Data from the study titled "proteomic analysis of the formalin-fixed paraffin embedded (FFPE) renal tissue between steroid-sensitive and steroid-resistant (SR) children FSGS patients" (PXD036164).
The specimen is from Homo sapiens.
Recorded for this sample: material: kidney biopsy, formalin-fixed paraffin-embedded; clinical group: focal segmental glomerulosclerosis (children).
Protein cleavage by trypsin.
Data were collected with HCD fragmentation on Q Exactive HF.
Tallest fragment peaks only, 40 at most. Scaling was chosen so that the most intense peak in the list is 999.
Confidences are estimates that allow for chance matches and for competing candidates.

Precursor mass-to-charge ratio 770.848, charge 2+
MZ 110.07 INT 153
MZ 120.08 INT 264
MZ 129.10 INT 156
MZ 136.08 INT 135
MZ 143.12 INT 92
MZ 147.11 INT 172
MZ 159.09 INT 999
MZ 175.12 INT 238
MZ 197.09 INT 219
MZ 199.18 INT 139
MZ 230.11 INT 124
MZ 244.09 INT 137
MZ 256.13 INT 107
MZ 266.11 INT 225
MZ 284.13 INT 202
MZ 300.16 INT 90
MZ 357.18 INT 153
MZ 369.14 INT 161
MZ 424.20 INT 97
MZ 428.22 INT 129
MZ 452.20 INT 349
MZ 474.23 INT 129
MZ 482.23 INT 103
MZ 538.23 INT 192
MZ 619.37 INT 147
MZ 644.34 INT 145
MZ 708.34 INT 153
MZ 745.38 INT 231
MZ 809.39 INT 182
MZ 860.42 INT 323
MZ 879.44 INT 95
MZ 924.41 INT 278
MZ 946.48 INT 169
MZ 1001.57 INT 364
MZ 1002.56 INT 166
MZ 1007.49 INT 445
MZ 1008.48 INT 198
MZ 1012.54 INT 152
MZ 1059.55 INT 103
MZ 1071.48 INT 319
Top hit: [Formyl]-APSWFDTGLSEM[Oxidation]R [probable]
Theoretical neutral mass: 1539.6664 Da; Intensity explained: 61%; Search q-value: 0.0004; Protein: Alpha-crystallin B chain (CRYAB, P02511); Taxon: Homo sapiens; Observed mass: 1539.681 Da
Fragment ions:
mz,ion
120.08,F immonium
159.09,W immonium
175.12,y1+
197.09,b2+
256.13,a3+
266.11,b3-H2O+
284.13,b3+
452.20,b4-H2O+
474.23,y4-CH4SO+
538.23,y4+
644.34,y6-CH4SO+
708.34,y6+
745.38,y7-CH4SO+
809.39,y7+
860.42,y8-CH4SO+
924.41,y8+
1007.49,y9-CH4SO+
1071.48,y9+